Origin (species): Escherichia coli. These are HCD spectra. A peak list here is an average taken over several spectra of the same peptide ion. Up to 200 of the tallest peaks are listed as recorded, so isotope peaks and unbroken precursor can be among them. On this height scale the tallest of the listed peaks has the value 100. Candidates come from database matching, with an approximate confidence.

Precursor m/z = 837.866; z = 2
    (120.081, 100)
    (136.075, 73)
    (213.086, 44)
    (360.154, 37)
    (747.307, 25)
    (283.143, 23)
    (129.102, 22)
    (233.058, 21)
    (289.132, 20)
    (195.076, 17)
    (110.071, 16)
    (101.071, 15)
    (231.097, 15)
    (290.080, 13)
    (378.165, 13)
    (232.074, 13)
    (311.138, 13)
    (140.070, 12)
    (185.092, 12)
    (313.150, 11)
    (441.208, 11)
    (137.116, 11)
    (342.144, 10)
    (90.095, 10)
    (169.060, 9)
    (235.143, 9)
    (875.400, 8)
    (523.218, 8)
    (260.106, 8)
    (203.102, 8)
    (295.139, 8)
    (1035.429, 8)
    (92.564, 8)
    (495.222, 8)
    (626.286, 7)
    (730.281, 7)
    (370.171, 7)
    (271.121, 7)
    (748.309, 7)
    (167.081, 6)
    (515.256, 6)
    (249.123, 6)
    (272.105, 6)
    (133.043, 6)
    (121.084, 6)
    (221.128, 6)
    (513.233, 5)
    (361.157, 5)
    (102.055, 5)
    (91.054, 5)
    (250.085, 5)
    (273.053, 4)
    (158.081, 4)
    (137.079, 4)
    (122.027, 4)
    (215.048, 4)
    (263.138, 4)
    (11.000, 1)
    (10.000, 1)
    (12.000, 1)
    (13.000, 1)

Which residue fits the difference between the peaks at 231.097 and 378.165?
Gap: 147.068 | Match: phenylalanine (F) | Residue mass: 147.068

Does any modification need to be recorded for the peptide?
Yes. Mods: carbamidomethylation on C6.

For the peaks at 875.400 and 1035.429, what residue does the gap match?
The gap comes to 160.029. The residue that fits is cysteine (C) with carbamidomethylation, residue mass 160.031.

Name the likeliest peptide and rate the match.
ETFYVC[Carbamidomethyl]KPSQGAGQC [0.99]

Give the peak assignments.
101.071: immonium Q; 102.055: a1; 120.081: immonium F; 121.084: immonium F 13C; 122.027: y1; 133.043: immonium C(cam); 136.075: immonium Y; 137.079: immonium Y 13C; 167.081: internal PS-H2O; 185.092: internal PS; 203.102: a2; 213.086: b2-H2O; 221.128: internal TF-CO; 231.097: b2; 232.074: y2-H2O; 233.058: y2-NH3; 235.143: internal YV-CO; 249.123: internal TF; 250.085: y2; 260.106: internal VC[Carbamidomethyl]; 263.138: internal YV; 283.143: internal FY-CO; 289.132: internal C[Carbamidomethyl]K; 290.080: y3-NH3; 295.139: internal PSQ-H2O; 311.138: internal FY; 313.150: internal PSQ; 360.154: b3-H2O; 361.157: b3-H2O 13C; 370.171: internal PSQG; 378.165: b3; 441.208: internal PSQGA; 523.218: b4-H2O; 730.281: y8-NH3; 747.307: y8; 748.309: y8 13C; 875.400: y9; 1035.429: y10

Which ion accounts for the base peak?
m/z 120.081 = immonium F; the immonium ion of phenylalanine.

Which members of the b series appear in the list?
b2 and b3.

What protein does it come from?
Galactokinase (galK, P0A6T3), residues 368 to 382.

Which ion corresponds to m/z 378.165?
Peak m/z 378.165 -> b3: the first 3 residues (ETF), charge 1+.